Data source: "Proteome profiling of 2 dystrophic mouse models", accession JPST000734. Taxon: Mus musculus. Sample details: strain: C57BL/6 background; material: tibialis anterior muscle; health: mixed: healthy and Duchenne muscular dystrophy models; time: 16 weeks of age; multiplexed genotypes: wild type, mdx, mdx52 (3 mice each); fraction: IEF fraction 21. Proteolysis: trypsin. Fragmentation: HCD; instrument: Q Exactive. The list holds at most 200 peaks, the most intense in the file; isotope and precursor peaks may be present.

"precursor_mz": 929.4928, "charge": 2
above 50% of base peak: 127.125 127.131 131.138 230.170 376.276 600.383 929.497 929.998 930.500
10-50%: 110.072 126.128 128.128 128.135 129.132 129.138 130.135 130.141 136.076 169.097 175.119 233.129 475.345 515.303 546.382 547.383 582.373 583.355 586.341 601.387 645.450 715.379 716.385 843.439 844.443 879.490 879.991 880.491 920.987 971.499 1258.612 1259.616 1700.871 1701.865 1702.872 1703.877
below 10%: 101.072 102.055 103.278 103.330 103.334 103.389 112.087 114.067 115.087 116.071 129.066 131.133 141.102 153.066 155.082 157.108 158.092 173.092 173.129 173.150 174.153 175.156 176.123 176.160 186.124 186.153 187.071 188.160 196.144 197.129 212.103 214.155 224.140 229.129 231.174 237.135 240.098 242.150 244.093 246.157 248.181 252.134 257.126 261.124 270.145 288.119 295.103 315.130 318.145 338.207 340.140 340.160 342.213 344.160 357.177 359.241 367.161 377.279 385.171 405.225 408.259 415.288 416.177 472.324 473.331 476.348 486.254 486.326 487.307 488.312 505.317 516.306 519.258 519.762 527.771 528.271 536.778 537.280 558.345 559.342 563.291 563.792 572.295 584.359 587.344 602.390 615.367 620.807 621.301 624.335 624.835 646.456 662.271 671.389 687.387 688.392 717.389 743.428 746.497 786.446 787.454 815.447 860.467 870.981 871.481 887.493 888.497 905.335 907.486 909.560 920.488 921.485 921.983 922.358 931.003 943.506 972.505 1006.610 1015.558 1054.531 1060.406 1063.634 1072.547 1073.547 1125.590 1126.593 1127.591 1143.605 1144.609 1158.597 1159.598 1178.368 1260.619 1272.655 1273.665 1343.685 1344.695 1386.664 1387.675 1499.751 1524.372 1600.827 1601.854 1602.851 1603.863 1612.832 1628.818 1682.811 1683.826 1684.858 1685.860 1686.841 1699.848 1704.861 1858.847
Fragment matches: 101.07 is Imm-Q; 102.06 is Imm-E; 112.09 is Imm-R-NH3; 126.13 is tag reporter; 127.13 is tag reporter; 127.13 is tag reporter; 128.13 is tag reporter; 128.14 is tag reporter; 129.13 is tag reporter; 129.14 is tag reporter; 130.14 is tag reporter; 130.14 is tag reporter; 131.13 is tag reporter; 131.14 is tag reporter; 155.08 is int(TA-H2O); 157.11 is y1-H2O; 158.09 is y1-NH3; 173.09 is int(TA); 175.12 is y1; 176.12 is y1 13C; 187.07 is int(AD); 214.16 is int(QL-CO); 229.13 is y2-NH3; 230.17 is cleaved tag; 231.17 is cleaved tag 13C; 242.15 is int(QL); 244.09 is int(DQ); 246.16 is y2; 257.13 is int(QQ); 288.12 is int(TAD); 315.13 is int(ADQ); 342.21 is y3-NH3; 357.18 is int(DQL); 359.24 is y3; 416.18 is int(QTAD); 472.32 is y4; 473.33 is y4 13C; 487.31 is a2; 488.31 is a2 13C; 515.30 is b2; 516.31 is b2 13C; 527.77 is b7-H2O++; 528.27 is b7-H2O++ 13C; 536.78 is b7++; 537.28 is b7++ 13C; 558.35 is a3; 563.29 is b8-H2O++; 563.79 is b8-H2O++ 13C; 572.30 is b8++; 583.36 is y5-NH3; 584.36 is y5-NH3 13C; 586.34 is b3; 587.34 is b3 13C; 600.38 is y5; 601.39 is y5 13C; 602.39 is y5 13C2; 620.81 is b9-H2O++; 621.30 is b9-NH3++; 687.39 is a4; 688.39 is a4 13C; 715.38 is b4; 716.39 is b4 13C; 717.39 is b4 13C2; 786.45 is y7; 787.45 is y7 13C; 815.45 is a5; 843.44 is b5; 844.44 is b5 13C; 887.49 is y8; 888.50 is y8 13C; 920.49 is p-H2O++; 920.99 is p-NH3++; 921.49 is p-NH3++ 13C; 921.98 is p-NH3++ 13C2; 929.50 is p++; 930.00 is p++ 13C; 930.50 is p++ 13C2; 931.00 is p++ 13C3; 943.51 is a6; 971.50 is b6; 972.51 is b6 13C; 1015.56 is y9; 1054.53 is b7-H2O; 1072.55 is b7; 1073.55 is b7 13C; 1126.59 is y10-NH3; 1127.59 is y10-NH3 13C; 1258.61 is b9; 1259.62 is b9 13C; 1260.62 is b9 13C2; 1272.66 is y11; 1273.67 is y11 13C; 1343.69 is y12; 1344.70 is y12 13C; 1386.66 is b10; 1387.68 is b10 13C; 1499.75 is b11; 1612.83 is b12
Top hit: [+229.1629]-GK[+100.0160]AEQQTADQLLAR 90%
Monoisotopic mass: 1856.9795 Da
Precursor mass error: -4.5 ppm
Bonds covered: 12 of 13
Neutral mass: 1856.971 Da
Stretches of unproven order: G1-K2